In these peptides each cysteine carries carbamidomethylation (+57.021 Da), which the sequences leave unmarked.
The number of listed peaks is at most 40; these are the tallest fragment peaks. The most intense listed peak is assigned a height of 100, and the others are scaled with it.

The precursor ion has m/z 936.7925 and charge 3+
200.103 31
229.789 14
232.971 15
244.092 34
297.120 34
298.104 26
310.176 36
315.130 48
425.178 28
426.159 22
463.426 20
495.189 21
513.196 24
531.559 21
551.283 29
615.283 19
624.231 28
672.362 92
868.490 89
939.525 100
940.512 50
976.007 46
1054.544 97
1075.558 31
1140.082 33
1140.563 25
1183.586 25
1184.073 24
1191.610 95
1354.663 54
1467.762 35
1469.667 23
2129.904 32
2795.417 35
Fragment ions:
- 672.362: y6+
- 868.490: y8+
- 939.525: y9+
- 1054.544: y10+
- 1191.610: y11+
- 1354.663: y12+
- 1467.762: y13+
- 976.007: y18++
- 1075.558: y20++
- 1140.082: y21++
- 1183.586: y22++
- 244.092: b2+
- 315.130: b3+
- 297.120: b3-H2O+
- 298.104: b3-NH3+
- 425.178: b4-H2O+
- 426.159: b4-NH3+
- 513.196: b5-NH3+
- 200.103: internal-AQ
Sequences that fit:
1) QDAQSEAQANLNALYHDAPVPEVTAR [0.99]
Chemical formula: C119H186N36O43; Calculated mass: 2807.3474 Da; Explained intensity: 71%; Bonds covered: 13 of 25; Observed mass: 2807.356 Da

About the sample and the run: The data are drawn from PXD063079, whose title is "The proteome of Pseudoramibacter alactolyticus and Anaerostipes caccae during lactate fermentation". The study's record names Anaerostipes caccae and Pseudoramibacter alactolyticus. Conditions of this sample: material: cells; time: mid-exponential phase. Proteolysis was carried out with trypsin. Mass spectrometer Q Exactive, fragmentation HCD.